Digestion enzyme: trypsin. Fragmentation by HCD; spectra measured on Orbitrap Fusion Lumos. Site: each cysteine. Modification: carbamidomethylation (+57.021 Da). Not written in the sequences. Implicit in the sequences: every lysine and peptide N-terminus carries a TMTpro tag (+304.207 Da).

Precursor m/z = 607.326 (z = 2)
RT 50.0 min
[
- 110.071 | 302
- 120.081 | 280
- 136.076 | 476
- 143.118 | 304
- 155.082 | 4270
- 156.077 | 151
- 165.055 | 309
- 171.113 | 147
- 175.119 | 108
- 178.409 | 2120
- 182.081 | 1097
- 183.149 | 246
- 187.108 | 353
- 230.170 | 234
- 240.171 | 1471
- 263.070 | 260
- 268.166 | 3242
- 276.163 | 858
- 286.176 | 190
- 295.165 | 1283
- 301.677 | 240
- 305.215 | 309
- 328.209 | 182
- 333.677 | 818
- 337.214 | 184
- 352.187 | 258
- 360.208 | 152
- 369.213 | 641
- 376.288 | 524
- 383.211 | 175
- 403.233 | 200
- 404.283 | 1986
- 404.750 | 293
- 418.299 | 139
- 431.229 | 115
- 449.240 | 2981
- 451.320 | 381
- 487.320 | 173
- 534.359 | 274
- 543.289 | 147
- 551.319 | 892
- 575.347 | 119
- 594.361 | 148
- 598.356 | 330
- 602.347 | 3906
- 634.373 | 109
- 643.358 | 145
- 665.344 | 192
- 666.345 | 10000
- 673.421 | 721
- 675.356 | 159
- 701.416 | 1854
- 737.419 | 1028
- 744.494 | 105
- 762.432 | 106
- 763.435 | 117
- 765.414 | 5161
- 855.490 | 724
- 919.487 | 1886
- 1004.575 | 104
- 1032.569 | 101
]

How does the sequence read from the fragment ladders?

With m/z 607.326 and charge 2+, the precursor has a neutral mass of 1212.637 Da.

Here is the y series, read from the C-terminus and starting from water plus a proton (19.018):
y1 182.081: +163.063 = Y
y2 295.165: +113.084 = L/I
y3 352.187: +57.022 = G
y4 449.240: +97.053 = P
Step from the final y ion to the whole peptide (MH+): 764.40 = a gap of unknown composition

Take a proton (1.007) as the start and read the b series from the N-terminus:
b1 404.283: +403.276 = V with the terminal +304.21
b2 551.319: +147.036 = M(+15.99)
b3 666.345: +115.026 = D
b4 765.414: +99.069 = V
b6 919.487: +154.073 = a gap that fits G + P (order open)
b7 1032.569: +113.082 = L/I
From the end of the b ladder to the whole peptide (MH+, less water): 163.07 = Y

VM(+15.99)DVPGLY is the matched peptide, and its calculated mass is 1212.639 Da. The masses do not tell L from I, so that choice is not read from the ladders.

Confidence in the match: 99%
Ions assigned: 136.076 immonium Y, 143.118 GL-CO internal, 155.082 PG internal, 171.113 GL internal, 182.081 y1, 263.070 M(+15.99)D internal, 268.166 PGL internal, 295.165 y2, 305.215 cleaved tag, 352.187 y3, 376.288 a1, 404.283 b1, 431.229 y4-H2O, 449.240 y4, 487.320 b2-CH4SO, 551.319 b2, 602.347 b3-CH4SO, 666.345 b3, 701.416 b4-CH4SO, 737.419 a4, 765.414 b4, 855.490 b6-CH4SO, 919.487 b6, 1004.575 a7, 1032.569 b7